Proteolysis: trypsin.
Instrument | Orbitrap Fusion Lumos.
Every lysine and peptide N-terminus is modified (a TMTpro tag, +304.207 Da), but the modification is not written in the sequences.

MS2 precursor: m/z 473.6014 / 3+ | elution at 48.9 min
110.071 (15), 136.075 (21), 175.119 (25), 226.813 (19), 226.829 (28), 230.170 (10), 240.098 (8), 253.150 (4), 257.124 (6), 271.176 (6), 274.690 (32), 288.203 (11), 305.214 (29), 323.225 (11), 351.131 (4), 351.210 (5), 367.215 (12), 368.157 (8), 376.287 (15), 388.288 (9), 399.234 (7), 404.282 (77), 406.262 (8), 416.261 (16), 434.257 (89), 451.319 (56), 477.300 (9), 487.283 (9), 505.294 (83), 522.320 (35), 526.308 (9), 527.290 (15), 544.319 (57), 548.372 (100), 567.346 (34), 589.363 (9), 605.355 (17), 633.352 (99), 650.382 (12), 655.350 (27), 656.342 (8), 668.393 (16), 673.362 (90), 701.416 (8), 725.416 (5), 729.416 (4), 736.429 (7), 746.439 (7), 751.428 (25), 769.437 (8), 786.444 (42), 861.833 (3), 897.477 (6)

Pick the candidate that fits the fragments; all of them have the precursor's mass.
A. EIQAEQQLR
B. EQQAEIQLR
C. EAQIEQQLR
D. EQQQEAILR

Choose C, EAQIEQQLR. b and y ion matches: 7 for A, 5 for B, 10 for C and 4 for D.

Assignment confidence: confident
Labelled peaks: 633.352 b3 | 673.362 y5 | 434.257 b1 | 505.294 b2 | 544.319 y4 | 786.444 y6 | 305.214 whole tag | 655.350 y5-H2O | 175.119 y1 | 605.355 a3 | 416.261 y3 | 527.290 y4-NH3 | 288.203 y2 | 526.308 y4-H2O | 487.283 b2-H2O | 477.300 a2 | 656.342 y5-NH3 | 406.262 a1 | 399.234 y3-NH3 | 746.439 b4 | 897.477 y7-NH3 | 257.124 int. QQ | 271.176 y2-NH3 | 729.416 b4-NH3